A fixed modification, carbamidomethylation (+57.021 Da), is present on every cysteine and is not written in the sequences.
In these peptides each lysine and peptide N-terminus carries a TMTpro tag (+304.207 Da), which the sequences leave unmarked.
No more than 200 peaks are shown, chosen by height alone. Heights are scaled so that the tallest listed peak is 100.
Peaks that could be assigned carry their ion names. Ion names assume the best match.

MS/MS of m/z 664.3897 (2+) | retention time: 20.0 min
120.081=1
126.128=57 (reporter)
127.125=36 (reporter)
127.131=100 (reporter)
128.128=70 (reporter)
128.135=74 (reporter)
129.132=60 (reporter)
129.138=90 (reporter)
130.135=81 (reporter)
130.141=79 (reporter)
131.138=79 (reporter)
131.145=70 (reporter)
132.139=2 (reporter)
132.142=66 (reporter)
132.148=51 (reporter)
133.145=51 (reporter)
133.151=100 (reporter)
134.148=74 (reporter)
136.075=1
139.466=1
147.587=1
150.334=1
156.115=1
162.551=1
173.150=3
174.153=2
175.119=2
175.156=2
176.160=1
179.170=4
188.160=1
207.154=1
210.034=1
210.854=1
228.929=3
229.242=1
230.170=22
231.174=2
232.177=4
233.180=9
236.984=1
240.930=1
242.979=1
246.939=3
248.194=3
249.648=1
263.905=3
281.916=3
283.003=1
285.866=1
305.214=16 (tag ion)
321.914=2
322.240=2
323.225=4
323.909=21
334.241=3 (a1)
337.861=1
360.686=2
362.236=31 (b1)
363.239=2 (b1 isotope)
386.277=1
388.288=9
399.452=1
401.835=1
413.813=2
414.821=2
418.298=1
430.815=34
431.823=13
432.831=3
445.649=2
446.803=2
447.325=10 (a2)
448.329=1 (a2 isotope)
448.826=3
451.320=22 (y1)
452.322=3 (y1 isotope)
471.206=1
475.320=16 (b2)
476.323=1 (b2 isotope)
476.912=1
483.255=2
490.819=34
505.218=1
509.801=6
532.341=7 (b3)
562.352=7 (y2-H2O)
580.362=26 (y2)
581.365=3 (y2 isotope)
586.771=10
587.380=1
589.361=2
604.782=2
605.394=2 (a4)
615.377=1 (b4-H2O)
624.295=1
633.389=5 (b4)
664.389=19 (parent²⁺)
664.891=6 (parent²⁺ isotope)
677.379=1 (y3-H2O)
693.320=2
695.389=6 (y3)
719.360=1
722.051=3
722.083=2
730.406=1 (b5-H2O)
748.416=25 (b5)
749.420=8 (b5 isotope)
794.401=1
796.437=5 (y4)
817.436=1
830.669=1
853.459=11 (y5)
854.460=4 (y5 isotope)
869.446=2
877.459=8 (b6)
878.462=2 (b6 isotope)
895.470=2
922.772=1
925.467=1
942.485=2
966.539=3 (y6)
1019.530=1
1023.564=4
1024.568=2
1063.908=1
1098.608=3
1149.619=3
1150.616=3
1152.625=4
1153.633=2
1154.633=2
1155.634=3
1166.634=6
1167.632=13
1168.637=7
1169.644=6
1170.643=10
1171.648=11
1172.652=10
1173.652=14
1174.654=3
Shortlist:
* GIGTDEK, near certain
Intensity explained: 79%
Bonds covered: 6 of 6
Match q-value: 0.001

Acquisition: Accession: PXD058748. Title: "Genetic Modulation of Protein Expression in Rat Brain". This sample is of Rattus norvegicus origin. Sample details: material: whole brain. Enzymatic digestion was performed using trypsin. The instrument in this experiment was Orbitrap Fusion; ions were fragmented by HCD.